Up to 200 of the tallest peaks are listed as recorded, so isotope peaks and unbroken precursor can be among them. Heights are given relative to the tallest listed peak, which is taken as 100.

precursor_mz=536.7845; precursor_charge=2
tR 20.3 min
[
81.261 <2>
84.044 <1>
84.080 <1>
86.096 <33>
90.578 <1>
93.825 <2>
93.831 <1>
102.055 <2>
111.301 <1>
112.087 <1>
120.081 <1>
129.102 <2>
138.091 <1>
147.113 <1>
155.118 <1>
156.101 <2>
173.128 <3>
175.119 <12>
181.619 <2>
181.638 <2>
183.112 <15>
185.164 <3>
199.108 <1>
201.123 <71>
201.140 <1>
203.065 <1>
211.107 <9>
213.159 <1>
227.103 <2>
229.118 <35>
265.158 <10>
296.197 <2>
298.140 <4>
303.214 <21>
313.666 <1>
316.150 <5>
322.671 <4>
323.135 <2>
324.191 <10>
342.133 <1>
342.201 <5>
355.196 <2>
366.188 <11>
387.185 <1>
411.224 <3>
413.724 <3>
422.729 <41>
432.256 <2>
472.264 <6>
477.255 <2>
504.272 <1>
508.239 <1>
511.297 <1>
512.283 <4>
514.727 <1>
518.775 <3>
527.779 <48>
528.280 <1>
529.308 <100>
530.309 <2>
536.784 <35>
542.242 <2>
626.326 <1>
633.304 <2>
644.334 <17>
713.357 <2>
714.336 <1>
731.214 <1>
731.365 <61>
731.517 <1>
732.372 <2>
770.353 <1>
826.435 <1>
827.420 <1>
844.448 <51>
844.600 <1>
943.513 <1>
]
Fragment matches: 84.044 is Imm-E-H2O; 84.080 is Imm-K-NH3; 86.096 is Imm-L/I; 102.055 is a1; 112.087 is Imm-R-NH3; 175.119 is y1; 185.164 is internal VL-CO; 199.108 is internal PE-CO; 201.123 is a2; 203.065 is internal SD; 211.107 is b2-H2O; 213.159 is internal VL; 227.103 is internal PE; 229.118 is b2; 265.158 is y4(2+); 298.140 is internal LSD-H2O; 303.214 is y2; 313.666 is y5-H2O(2+); 316.150 is internal LSD; 322.671 is y5(2+); 324.191 is b3-H2O; 342.201 is b3; 355.196 is internal PEK; 366.188 is y6(2+); 411.224 is b4-H2O; 413.724 is y7-H2O(2+); 422.729 is y7(2+); 432.256 is y3; 472.264 is y8(2+); 511.297 is y4-H2O; 512.283 is y4-NH3; 527.779 is precursor-H2O(2+); 528.280 is precursor-H2O(2+) iso1; 529.308 is y4; 530.309 is y4 iso1; 536.784 is precursor(2+); 626.326 is y5-H2O; 644.334 is y5; 713.357 is y6-H2O; 714.336 is y6-NH3; 731.365 is y6; 732.372 is y6 iso1; 770.353 is b7; 826.435 is y7-H2O; 827.420 is y7-NH3; 844.448 is y7; 943.513 is y8
Hits:
  EVLSDPEKR: confident, 99%
Mods: none
Formula: C45H77N13O17
Intensity explained: 92%

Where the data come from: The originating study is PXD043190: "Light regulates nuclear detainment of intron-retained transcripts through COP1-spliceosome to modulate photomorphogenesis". The sample is from Arabidopsis thaliana. Proteins were digested with trypsin. Instrument: Orbitrap Fusion; fragmentation: HCD.